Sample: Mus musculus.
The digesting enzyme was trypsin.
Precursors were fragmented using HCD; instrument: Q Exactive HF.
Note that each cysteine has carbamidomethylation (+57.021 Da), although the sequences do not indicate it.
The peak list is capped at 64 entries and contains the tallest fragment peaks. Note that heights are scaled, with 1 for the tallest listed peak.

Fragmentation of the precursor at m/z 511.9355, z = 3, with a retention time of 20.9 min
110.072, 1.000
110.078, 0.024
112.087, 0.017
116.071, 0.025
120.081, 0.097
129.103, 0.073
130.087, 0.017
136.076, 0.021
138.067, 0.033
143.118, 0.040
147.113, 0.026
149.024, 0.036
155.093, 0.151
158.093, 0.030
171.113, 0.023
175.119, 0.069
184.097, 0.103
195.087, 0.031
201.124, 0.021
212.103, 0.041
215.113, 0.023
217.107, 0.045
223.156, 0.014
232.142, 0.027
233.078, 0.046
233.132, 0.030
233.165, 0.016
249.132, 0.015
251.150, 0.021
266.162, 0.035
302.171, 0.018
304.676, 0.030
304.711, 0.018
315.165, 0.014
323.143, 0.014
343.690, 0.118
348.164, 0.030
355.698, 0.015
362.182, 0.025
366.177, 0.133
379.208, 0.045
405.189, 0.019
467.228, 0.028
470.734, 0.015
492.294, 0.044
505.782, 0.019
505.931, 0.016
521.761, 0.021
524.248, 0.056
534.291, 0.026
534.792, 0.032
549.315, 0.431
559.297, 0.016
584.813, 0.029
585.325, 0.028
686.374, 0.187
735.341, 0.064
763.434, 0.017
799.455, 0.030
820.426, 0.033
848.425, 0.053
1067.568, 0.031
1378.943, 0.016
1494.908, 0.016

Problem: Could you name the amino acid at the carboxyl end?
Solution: The residue is arginine (R).

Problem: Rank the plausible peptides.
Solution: HK(+100.02)TGPNLHGLFGR
Est. probability: 99%

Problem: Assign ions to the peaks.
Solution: 175.12 = y1; 232.14 = y2; 379.21 = y3; 492.29 = y4; 549.32 = y5; 686.37 = y6; 343.69 = y6^2; 799.46 = y7; 505.78 = y9^2; 1067.57 = y10; 534.29 = y10^2; 584.81 = y11^2; 366.18 = b2; 467.23 = b3; 524.25 = b4; 735.34 = b6; 848.43 = b7; 521.76 = b9^2; 158.09 = y1-17; 215.11 = y2-17; 362.18 = y3-17; 348.16 = b2-18; 820.43 = a7; 505.93 = precursor-18^3; 143.12 = GL-28 internal; 171.11 = GL internal; 195.09 = HG internal; 212.10 = PN internal; 223.16 = LH-28 internal; 251.15 = LH internal; 110.07 = imm. H; 112.09 = imm. R-17; 120.08 = imm. F; 534.79 = y10^2 13C